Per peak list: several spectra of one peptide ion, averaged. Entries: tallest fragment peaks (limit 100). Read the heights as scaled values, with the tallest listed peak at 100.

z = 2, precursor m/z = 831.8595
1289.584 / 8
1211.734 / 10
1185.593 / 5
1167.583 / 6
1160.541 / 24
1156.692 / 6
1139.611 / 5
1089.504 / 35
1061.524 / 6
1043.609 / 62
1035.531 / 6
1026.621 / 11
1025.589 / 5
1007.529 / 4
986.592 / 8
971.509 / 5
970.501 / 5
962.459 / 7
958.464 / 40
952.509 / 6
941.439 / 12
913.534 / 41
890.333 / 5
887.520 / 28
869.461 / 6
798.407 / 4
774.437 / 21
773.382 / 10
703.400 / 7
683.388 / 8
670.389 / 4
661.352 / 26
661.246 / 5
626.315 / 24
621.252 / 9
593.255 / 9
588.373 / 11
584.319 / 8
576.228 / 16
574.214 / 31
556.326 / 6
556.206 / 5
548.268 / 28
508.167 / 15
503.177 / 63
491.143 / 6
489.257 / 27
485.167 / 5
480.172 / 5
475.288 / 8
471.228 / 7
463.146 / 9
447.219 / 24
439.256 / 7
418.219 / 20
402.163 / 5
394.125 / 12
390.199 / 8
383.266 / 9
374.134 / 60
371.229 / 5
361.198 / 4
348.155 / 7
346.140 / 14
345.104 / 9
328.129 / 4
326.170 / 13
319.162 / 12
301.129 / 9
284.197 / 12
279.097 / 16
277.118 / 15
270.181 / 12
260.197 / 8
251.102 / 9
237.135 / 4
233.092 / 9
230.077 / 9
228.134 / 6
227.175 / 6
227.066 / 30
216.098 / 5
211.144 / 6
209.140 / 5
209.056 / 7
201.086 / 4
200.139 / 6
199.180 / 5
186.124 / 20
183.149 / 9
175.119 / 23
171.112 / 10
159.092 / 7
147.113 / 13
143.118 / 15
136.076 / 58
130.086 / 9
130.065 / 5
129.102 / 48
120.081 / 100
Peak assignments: Imm-F = 120.08, Imm-W = 159.09, y1 = 175.12, b2-H2O = 209.06, b2 = 227.07, a3 = 346.14, FEA internal = 348.16, y2 = 361.20, b3 = 374.13, y3 = 418.22, b4-H2O = 485.17, y4 = 489.26, b4 = 503.18, b5-H2O = 556.21, b5 = 574.21, y5 = 626.32, y6 = 773.38, b8 = 890.33, y8-NH3 = 941.44, y8 = 958.46, y9 = 1089.50, y10 = 1160.54, y11 = 1289.58
Leading candidate: E[-18.0106]N[+0.9840]FEAMQGFHAGWR, probability 99%
PTMs: cyclisation to pyroglutamate on E1 and deamidation on N2
Calculated monoisotopic mass: 1661.7045 Da
Bond coverage: 11 of 13
Taxon: Escherichia coli
Residues the ladder does not order: E1-N2, Q7-G8

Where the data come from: Source organism: Escherichia coli. MS2 fragmentation method: HCD.